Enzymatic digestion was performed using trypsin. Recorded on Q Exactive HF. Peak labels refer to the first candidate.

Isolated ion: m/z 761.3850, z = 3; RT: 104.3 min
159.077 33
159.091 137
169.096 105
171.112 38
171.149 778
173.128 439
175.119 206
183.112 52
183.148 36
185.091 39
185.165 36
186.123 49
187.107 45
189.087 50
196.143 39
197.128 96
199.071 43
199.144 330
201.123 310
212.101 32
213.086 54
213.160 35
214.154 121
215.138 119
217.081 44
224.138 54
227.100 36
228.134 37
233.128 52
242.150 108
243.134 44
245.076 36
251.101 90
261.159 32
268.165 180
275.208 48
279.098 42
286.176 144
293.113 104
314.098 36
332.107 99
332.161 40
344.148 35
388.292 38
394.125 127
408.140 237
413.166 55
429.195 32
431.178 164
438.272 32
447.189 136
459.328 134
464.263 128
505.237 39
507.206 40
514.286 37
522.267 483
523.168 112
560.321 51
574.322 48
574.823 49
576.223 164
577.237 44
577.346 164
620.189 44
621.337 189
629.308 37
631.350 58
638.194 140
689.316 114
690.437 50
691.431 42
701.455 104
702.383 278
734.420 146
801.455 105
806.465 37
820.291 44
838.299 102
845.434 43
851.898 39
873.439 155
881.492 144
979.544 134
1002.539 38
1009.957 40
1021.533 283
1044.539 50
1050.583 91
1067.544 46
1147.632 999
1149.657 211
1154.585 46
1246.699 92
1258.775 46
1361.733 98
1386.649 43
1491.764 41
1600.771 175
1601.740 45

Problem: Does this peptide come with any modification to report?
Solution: Modifications to report: none.

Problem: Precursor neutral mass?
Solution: 2281.133 Da; that is (m/z − 1.00728) times 3.

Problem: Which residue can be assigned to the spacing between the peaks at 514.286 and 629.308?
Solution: The spacing comes out at 115.022. That corresponds to aspartate (D), residue mass 115.027.

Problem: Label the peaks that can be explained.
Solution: 171.149: a(2); 199.144: b(2); 268.165: b(3)-H2O; 275.208: y(2); 286.176: b(3); 332.161: internal PAY; 344.148: internal IDD; 388.292: y(3); 394.125: internal DDY; 408.140: internal DYE; 429.195: internal DELA; 431.178: internal SIDD; 447.189: internal PAYD; 459.328: y(4); 507.206: internal IDDY; 514.286: b(5); 523.168: internal DDYE; 574.322: y(10)++; 574.823: y(10)++ iso1; 629.308: b(6); 689.316: internal PAYDEL; 701.455: y(6); 979.544: y(8); 1050.583: y(9); 1147.632: y(10); 1246.699: y(11); 1361.733: y(12)

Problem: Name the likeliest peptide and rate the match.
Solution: VVSIDDYEDVPAYDELALKK, 99%
Probable co-eluting peptide: QLVASGKPDSFSGEFLVPSYR, 3+, precursor 762.06. Ions: 175.119: y(1); 242.150: b(2); 522.267: y(4); 621.337: y(5); 734.420: y(6); 881.492: y(7); 1067.544: y(9); 1154.585: y(10); 1600.771: y(14)